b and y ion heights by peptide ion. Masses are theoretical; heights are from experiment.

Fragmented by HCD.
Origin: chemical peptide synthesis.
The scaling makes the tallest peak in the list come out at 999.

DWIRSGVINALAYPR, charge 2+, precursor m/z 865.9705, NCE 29
175.119 ... 48 (y(1))
272.172 ... 122 (y(2))
302.114 ... 165 (b(2))
415.198 ... 21 (b(3))
435.235 ... 45 (y(3))
464.256 ... 3 (b(8)^2)
506.272 ... 32 (y(4))
521.277 ... 37 (b(9)^2)
556.796 ... 84 (b(10)^2)
571.299 ... 58 (b(4))
613.338 ... 22 (b(11)^2)
619.356 ... 17 (y(5))
648.857 ... 18 (b(12)^2)
658.331 ... 15 (b(5))
658.875 ... 27 (y(12)^2)
690.393 ... 21 (y(6))
715.417 ... 32 (y(13)^2)
778.915 ... 5 (b(14)^2)
804.436 ... 40 (y(7))
808.457 ... 999 (y(14)^2)
814.421 ... 22 (b(7))
917.520 ... 45 (y(8))
927.505 ... 18 (b(8))
1016.589 ... 15 (y(9))
1041.548 ... 8 (b(9))
1073.610 ... 47 (y(10))
1112.585 ... 32 (b(10))
1160.642 ... 93 (y(11))
1225.669 ... 14 (b(11))
1296.706 ... 45 (b(12))
1459.769 ... 47 (b(13))
1556.822 ... 5 (b(14))

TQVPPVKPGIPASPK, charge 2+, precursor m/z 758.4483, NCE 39
147.113 ... 333 (y(1))
230.114 ... 999 (b(2))
244.166 ... 438 (y(2))
329.182 ... 55 (b(3))
331.198 ... 171 (y(3))
447.774 ... 35 (y(9)^2)
499.287 ... 394 (y(5))
523.287 ... 106 (b(5))
594.361 ... 176 (y(12)^2)
766.446 ... 351 (y(8))
894.541 ... 74 (y(9))
1090.662 ... 83 (y(11))
1187.715 ... 130 (y(12))

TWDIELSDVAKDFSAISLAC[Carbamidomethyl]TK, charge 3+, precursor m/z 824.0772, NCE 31
147.113 ... 396 (y(1))
248.160 ... 109 (y(2))
288.134 ... 662 (b(2))
403.161 ... 725 (b(3))
408.191 ... 228 (y(3))
479.228 ... 247 (y(4))
516.245 ... 86 (b(4))
592.312 ... 192 (y(5))
645.288 ... 57 (b(5))
670.848 ... 75 (y(12)^2)
679.344 ... 481 (y(6))
687.333 ... 38 (b(12)^2)
706.366 ... 103 (y(13)^2)
755.900 ... 82 (y(14)^2)
758.372 ... 50 (b(6))
792.428 ... 221 (y(7))
813.414 ... 82 (y(15)^2)
856.930 ... 254 (y(16)^2)
863.466 ... 125 (y(8))
913.472 ... 244 (y(17)^2)
950.498 ... 200 (y(9))
977.993 ... 453 (y(18)^2)
1034.535 ... 325 (y(19)^2)
1092.049 ... 999 (y(20)^2)
1097.566 ... 134 (y(10))
1185.088 ... 24 (y(21)^2)
1212.593 ... 210 (y(11))
1340.688 ... 103 (y(12))
1373.658 ... 24 (b(12))
1411.725 ... 129 (y(13))

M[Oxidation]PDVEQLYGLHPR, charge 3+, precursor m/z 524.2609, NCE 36
175.119 ... 212 (y(1))
205.119 ... 117 (y(3)^2)
245.095 ... 94 (b(2))
272.172 ... 434 (y(2))
290.172 ... 106 (y(5)^2)
371.703 ... 125 (y(6)^2)
409.231 ... 315 (y(3))
459.191 ... 173 (b(4))
522.315 ... 138 (y(4))
579.336 ... 999 (y(5))
588.233 ... 149 (b(5))
663.844 ... 34 (y(11)^2)
716.292 ... 152 (b(6))
742.399 ... 709 (y(6))
829.376 ... 33 (b(7))
855.484 ... 177 (y(7))
983.542 ... 53 (y(8))
1112.585 ... 65 (y(9))
1211.653 ... 34 (y(10))